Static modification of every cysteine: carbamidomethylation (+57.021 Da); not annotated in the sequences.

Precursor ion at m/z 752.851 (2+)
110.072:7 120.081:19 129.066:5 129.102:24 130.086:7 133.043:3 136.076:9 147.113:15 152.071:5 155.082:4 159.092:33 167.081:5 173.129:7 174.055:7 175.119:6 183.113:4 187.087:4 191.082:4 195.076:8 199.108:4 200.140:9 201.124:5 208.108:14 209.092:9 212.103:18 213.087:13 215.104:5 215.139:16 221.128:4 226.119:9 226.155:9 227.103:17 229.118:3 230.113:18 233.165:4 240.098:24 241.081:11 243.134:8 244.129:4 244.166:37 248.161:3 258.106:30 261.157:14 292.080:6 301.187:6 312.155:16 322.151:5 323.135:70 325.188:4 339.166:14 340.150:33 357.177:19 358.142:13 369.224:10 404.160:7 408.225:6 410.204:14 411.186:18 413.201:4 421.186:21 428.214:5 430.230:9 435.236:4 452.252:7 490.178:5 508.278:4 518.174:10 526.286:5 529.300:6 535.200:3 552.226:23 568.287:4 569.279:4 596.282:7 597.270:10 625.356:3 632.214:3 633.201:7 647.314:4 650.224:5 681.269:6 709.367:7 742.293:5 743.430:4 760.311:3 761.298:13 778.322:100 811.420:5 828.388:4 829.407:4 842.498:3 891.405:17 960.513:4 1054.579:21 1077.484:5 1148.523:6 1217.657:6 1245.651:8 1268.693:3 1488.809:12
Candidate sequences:
1. QEVAWIPEMCNK [99%]
Chemical formula: C65H101N17O20S2; Monoisotopic mass: 1503.6850 Da; Explained intensity: 53%; Backbone bonds with an ion: 10 of 11; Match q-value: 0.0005
Fragment annotation:
ion	m/z
y6	778.32
b3-NH3	340.15
imm. W	159.09
b2	258.11
b2-H2O	240.10
y1-H2O	129.10
y4	552.23
y3	421.19
b3	357.18
a2	230.11
b4-NH3	411.19
int. PE	227.10
y7	891.41
y1	147.11
b4-H2O	410.20
b3-H2O	339.17
y2	261.16
y6-NH3	761.30
int. PEM	358.14
b2-NH3	241.08
int. PEMC	518.17
b5-NH3	597.27
int. PE-H2O	209.09
y1-NH3	130.09
b5-H2O	596.28
y3-NH3	404.16
b6-H2O	709.37
int. MC	292.08
y9	1148.52
y5	681.27
b4	428.21
y8	1077.48
int. EV-CO	201.12
int. PE-CO	199.11
y2-NH3	244.13
int. PEMCN	632.21
imm. C(cam)	133.04
int. EV	229.12
y4-NH3	535.20
y6-H2O	760.31

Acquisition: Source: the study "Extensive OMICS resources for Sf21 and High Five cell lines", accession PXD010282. The study covers Spodoptera frugiperda and Trichoplusia ni. Sample conditions: strain: Sf21; material: cells; extract: tryptic peptides, high pH reversed-phase prefractionated; method: MaxQuant Andromeda peak list, HCD FTMS. The protease used was trypsin. The software merged each recognised isotope cluster into one peak at charge 1.